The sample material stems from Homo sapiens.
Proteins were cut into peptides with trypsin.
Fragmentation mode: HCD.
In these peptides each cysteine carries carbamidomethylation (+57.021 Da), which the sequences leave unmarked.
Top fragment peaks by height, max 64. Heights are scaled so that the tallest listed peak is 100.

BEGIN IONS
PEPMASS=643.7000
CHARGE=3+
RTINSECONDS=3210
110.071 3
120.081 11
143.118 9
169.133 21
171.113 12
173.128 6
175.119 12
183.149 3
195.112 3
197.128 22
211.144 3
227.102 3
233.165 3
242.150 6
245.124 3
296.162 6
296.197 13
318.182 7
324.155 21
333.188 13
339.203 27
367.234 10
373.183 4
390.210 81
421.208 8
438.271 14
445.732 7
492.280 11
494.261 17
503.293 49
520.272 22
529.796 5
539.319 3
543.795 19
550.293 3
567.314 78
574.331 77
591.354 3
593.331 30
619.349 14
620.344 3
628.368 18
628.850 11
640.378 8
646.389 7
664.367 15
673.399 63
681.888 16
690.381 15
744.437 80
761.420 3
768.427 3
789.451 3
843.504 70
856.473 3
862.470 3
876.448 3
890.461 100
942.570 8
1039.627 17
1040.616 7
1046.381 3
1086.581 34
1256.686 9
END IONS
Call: PLQVEPPEPVVAVALGASR, 99%
Modified residues: none; Formula: C87H145N23O26; Theoretical neutral mass: 1928.0731 Da; Bond coverage: 16 of 18; Protein: Mucosal addressin cell adhesion molecule 1 (MADCAM1, Q13477); Residues: 25-43; Neutral mass: 1928.078 Da
Explained peaks: 143.118 [internal VA-CO], 169.133 [internal PV-CO], 171.113 [internal VA], 175.119 [y1], 183.149 [a2], 195.112 [internal PP], 197.128 [internal PV], 211.144 [b2], 227.102 [internal EP], 242.150 [internal LQ], 245.124 [y2-NH3], 296.197 [internal PVV], 324.155 [internal EPP], 333.188 [y3], 339.203 [b3], 367.234 [internal PVVA], 373.183 [y4-NH3], 390.210 [y4], 421.208 [internal PPEP], 438.271 [b4], 503.293 [y5], 539.319 [a5], 550.293 [b5-NH3], 567.314 [b5], 574.331 [y6], 593.331 [internal PEPVVA], 619.349 [internal PPEPVV], 664.367 [b6], 673.399 [y7], 681.888 [y14^2+], 744.437 [y8], 761.420 [b7], 843.504 [y9], 862.470 [a8], 890.461 [b8], 942.570 [y10], 1039.627 [y11], 1086.581 [b10], 1256.686 [b12]